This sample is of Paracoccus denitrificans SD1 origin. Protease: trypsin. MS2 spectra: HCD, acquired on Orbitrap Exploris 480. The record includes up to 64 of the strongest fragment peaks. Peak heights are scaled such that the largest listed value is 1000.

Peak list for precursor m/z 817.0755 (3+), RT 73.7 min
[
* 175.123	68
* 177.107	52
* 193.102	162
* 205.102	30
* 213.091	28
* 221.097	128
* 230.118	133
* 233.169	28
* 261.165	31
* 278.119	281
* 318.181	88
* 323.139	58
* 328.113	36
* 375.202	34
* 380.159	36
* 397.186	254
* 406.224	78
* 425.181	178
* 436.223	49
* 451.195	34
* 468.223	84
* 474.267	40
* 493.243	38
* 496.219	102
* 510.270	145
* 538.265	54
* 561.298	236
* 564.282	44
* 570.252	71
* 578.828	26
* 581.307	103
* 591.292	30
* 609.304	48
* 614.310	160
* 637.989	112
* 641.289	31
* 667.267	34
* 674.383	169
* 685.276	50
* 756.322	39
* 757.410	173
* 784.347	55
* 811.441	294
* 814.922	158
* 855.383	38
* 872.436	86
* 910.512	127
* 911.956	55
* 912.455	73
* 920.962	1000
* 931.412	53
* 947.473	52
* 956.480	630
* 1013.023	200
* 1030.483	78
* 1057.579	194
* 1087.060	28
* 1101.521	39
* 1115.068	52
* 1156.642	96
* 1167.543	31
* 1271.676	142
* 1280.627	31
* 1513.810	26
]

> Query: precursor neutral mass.
With 1.00728 as the proton mass, (m/z − 1.00728) × 3 = 2448.205 Da.

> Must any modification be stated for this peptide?
Nope.

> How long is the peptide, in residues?
The peptide is 23 residues long.

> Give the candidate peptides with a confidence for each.
GYGFIAPDDGGKDVFVHISAVER [0.99]

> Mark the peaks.
y4 at 474.267 | y5 at 561.298 | y6 at 674.383 | y7 at 811.441 | y7 2+ at 406.224 | y8 at 910.512 | y9 at 1057.579 | y10 at 1156.642 | y10 2+ at 578.828 | y11 at 1271.676 | y14 at 1513.810 | y14 2+ at 757.410 | y15 2+ at 814.922 | y16 2+ at 872.436 | y17 2+ at 920.962 | y18 2+ at 956.480 | y19 2+ at 1013.023 | y21 2+ at 1115.068 | b4 at 425.181 | b5 at 538.265 | b6 at 609.304 | y17-H2O 2+ at 911.956 | y17-NH3 2+ at 912.455 | y18-H2O 2+ at 947.473 | b6-H2O at 591.292 | a4 at 397.186 | a5 at 510.270 | a6 at 581.307 | int GFI at 318.181 | int PDD at 328.113 | int PDDGGK at 570.252

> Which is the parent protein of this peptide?
Cold-shock DNA-binding protein family (Pden_0954, A1B0M1), residues 14 to 36.

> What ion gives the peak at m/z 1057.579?
Peak m/z 1057.579 -> y9: the last 9 residues (FVHISAVER), charge 1+.